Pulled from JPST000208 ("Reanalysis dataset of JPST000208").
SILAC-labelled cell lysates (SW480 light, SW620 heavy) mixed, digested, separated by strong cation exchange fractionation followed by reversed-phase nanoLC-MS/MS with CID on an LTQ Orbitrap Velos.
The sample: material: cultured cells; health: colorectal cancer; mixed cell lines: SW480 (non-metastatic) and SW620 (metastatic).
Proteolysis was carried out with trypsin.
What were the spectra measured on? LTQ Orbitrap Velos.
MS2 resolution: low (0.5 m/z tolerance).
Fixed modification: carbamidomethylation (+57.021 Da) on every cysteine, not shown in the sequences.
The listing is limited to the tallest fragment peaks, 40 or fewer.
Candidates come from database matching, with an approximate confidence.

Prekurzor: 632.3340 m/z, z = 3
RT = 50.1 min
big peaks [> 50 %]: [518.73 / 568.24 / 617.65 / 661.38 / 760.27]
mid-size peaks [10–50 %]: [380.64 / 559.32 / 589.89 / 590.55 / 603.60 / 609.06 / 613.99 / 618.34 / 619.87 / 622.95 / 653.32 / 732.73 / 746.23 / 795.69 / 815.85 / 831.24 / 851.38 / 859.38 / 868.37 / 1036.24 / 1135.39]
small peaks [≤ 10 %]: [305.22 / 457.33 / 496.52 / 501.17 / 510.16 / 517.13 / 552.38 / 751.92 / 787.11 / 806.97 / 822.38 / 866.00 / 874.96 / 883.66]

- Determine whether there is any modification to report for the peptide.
  None to report.

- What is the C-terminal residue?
  K, that is, lysine.

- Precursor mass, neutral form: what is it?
  1893.980 Da, obtained as 3 × (m/z − 1.00728).

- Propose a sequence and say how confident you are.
  TYDKTLENAVVADAVASK
Probability: 0.99

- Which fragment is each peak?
  - y7, 661.38
- y8, 760.27
- y8^2+, 380.64
- y9, 859.38
- y16^2+, 815.85
- b7, 851.38
- b9, 1036.24
- b9^2+, 518.73
- b10, 1135.39
- b10^2+, 568.24
- b11^2+, 617.65
- b12^2+, 653.32
- b14^2+, 746.23
- b15^2+, 795.69
- b16^2+, 831.24
- b17^2+, 874.96
- y16-H2O^2+, 806.97
- b10-H2O^2+, 559.32
- b16-H2O^2+, 822.38
- b17-H2O^2+, 866.00
- y3 or b5^2+, 305.22

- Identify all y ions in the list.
  y7, y8, y9 and y16.

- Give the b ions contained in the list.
  b7, b9, b10, b11, b12, b14, b15, b16 and b17.

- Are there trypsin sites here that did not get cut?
  1 missed: after K4.

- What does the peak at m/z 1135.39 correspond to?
  m/z 1135.39 = b10; the first 10 residues (TYDKTLENAV), charge 1+.